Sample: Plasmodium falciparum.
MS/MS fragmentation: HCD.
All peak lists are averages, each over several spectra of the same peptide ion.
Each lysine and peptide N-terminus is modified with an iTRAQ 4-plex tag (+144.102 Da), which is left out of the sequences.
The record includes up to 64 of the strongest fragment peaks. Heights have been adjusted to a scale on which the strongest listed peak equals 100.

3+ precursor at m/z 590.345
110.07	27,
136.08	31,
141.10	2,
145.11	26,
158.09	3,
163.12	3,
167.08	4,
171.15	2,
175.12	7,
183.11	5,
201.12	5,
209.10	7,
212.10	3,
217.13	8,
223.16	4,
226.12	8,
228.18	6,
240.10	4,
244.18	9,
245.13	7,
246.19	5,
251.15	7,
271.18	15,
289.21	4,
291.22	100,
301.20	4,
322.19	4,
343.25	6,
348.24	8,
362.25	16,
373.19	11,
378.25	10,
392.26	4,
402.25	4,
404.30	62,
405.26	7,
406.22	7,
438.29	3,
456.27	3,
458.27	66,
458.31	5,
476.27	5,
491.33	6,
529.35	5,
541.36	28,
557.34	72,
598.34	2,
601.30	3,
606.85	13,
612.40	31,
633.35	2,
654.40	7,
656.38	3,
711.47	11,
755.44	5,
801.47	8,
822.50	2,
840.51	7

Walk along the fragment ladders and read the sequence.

With a charge of 3+, the precursor at m/z 590.345 amounts to 1768.013 Da as a neutral molecule.

y-ion ladder, read starting at the C-terminus, from H2O plus a proton (19.018):
y1 291.22: +272.20 = K(+144.10)
y2 404.30: +113.08 = L/I
y3 541.36: +137.06 = H
y4 612.40: +71.04 = A
y5 711.47: +99.07 = V
y6 840.51: +129.04 = E
Step from the last y ion to MH+: 928.51 = a stretch of undetermined residues

The b ladder begins at 1.007 (a proton) and is read from the N-terminus:
b1 244.18: +243.17 = V with the terminal +144.10
b2 343.25: +99.07 = V
b3 458.27: +115.02 = D
b4 557.34: +99.07 = V
b5 654.40: +97.06 = P
b6 801.47: +147.07 = F

Between the cleavages of b 801.47 and y 840.51, by the precursor mass: 128.05 = Q

The matching peptide is VVDVPFQEVAHLK; 1768.013 Da is its calculated mass. The steps do not tell L from I, so the letters chosen there are not shown by the ladders.

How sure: 99%
Labelled peaks: 291.22 [y1], 557.34 [b4], 458.27 [b3], 404.30 [y2], 612.40 [y4], 541.36 [y3], 110.07 [imm(H)], 145.11 [intact tag], 271.18 [y3^2], 606.85 [y9^2], 373.19 [PFQ internal], 711.47 [y5], 244.18 [b1], 217.13 [PF-28 internal], 801.47 [b6], 654.40 [b5], 209.10 [AH internal], 840.51 [y6], 251.15 [HL internal], 245.13 [PF internal], 343.25 [b2], 529.35 [a4], 476.27 [y7-17^2], 223.16 [HL-28 internal], 322.19 [AHL internal], 601.30 [PFQEV internal], 656.38 [y10^2], 598.34 [y9-17^2], 822.50 [y6-18]